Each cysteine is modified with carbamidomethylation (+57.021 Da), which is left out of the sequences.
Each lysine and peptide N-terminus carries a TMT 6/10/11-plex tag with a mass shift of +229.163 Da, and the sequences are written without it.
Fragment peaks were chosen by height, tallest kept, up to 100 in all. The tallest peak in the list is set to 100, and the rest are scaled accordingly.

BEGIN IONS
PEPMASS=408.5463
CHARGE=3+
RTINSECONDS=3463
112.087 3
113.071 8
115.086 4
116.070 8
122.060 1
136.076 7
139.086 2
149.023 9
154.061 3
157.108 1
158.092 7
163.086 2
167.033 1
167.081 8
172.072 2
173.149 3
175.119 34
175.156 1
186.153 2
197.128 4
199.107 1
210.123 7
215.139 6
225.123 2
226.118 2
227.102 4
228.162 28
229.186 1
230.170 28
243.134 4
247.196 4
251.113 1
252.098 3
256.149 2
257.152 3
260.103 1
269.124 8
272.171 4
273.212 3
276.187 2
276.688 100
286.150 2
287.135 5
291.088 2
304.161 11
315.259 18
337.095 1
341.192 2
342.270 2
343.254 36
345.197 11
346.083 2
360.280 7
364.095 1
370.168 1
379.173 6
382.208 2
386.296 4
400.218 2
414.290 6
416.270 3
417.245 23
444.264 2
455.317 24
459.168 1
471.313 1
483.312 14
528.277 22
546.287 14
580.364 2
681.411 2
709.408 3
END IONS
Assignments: 175.119 y1; 304.161 y2; 417.245 y3; 546.287 y4; 343.254 b1; 414.290 b2; 157.108 y1-H2O; 158.092 y1-NH3; 286.150 y2-H2O; 287.135 y2-NH3; 400.218 y3-NH3; 528.277 y4-H2O; 483.312 b3-H3PO4; 580.364 b4-H3PO4; 709.408 b5-H3PO4; 315.259 a1; 386.296 a2; 112.087 Imm-R-NH3; 230.170 cleaved tag
Possible identities:
  LAS(+79.97)PELER	0.99
Mods: phosphorylation on S3
Chemical formula: C47[13C]4H88N12[15N]O19P
Theoretical neutral mass: 1222.6162 Da
Share of listed intensity explained: 42%
Backbone bonds with an ion: 6 of 7
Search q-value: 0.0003
Measured neutral mass: 1222.617 Da

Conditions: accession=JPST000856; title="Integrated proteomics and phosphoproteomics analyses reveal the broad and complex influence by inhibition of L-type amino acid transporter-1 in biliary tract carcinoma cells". The biological source of the sample is Homo sapiens. Recorded for this sample: strain: HuCCT1; material: biliary tract cancer cells; extract: IMAC phosphopeptide enrichment. The peptides come from proteins digested with trypsin. Instrument | Q Exactive.